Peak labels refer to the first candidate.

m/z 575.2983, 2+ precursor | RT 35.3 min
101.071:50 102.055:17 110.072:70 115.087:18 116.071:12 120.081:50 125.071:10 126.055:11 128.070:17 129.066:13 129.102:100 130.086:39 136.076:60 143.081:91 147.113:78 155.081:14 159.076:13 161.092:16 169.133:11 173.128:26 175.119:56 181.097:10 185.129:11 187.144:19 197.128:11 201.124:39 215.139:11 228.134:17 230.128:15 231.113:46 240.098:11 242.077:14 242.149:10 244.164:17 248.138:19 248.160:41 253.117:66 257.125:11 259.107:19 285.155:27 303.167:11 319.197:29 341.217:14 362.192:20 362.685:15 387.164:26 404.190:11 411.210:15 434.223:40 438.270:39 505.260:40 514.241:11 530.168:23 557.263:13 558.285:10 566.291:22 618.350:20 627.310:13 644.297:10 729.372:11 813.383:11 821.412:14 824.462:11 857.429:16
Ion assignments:
147.113	y1 +K
248.160	y2 +T
319.197	y3 +A
434.223	y4 +N(deam)
505.260	y5 +A
618.350	y6 +L
404.190	b3 +QFQ
129.102	y1-H2O
130.086	y1-NH3
729.372	y7-NH3
857.429	y8-NH3
259.107	b2-NH3
387.164	b3-NH3
514.241	b4-H2O
813.383	b7-H2O
101.071	a1
248.138	a2
566.291	parent-H2O++
120.081	F immonium
Best hit: QFQQLAN(deam)ATK
ID confidence: near certain, 99%
PTMs: deamidation on N7 | Chemical formula: C50H80N14O17 | Theoretical neutral mass: 1148.5826 Da | Matched intensity: 39% | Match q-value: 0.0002 | Precursor neutral mass: 1148.582 Da | Order taken from the database: Q1-Q3

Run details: The material is from Drosophila melanogaster. The proteins were cleaved with trypsin. The instrument in this experiment was Q Exactive; ions were fragmented by HCD.